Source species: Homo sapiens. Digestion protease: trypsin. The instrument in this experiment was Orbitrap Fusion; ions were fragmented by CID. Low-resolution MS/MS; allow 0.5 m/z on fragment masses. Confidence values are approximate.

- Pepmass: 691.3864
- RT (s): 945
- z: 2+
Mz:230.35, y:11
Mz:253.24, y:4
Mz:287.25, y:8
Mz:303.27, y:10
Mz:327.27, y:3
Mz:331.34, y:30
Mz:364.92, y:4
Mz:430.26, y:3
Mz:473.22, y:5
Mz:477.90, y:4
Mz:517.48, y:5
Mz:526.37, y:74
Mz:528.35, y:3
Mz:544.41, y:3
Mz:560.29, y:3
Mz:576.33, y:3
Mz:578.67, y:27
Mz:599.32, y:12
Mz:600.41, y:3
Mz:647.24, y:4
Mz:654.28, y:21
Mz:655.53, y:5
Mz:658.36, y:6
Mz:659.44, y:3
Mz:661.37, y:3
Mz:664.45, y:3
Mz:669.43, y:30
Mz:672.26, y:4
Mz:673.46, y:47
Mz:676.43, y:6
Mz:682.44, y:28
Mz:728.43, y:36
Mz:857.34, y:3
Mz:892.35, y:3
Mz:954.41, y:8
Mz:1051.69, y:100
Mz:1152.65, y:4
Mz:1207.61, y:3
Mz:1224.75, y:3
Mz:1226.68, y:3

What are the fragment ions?
303.27 -> y2 or a1, 331.34 -> b1, 364.92 -> y6 2+, 473.22 -> y3, 477.90 -> y8 2+, 526.37 -> y4-H2O or y9 2+, 544.41 -> y4, 654.28 -> b4, 682.44 -> parent-H2O 2+, 728.43 -> y6, 857.34 -> y7, 954.41 -> y8, 1051.69 -> y9, 1207.61 -> b9

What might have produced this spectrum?
[TMT6plex]-TPPEPSAK[Acetyl]QR
Confidence in the match: confident, 99%
Alternative assignments: none found

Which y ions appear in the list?
y3, y4, y6, y7, y8 and y9.

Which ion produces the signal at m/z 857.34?
m/z 857.34, ion y7, the last 7 residues (EPSAKQR), charge 1+.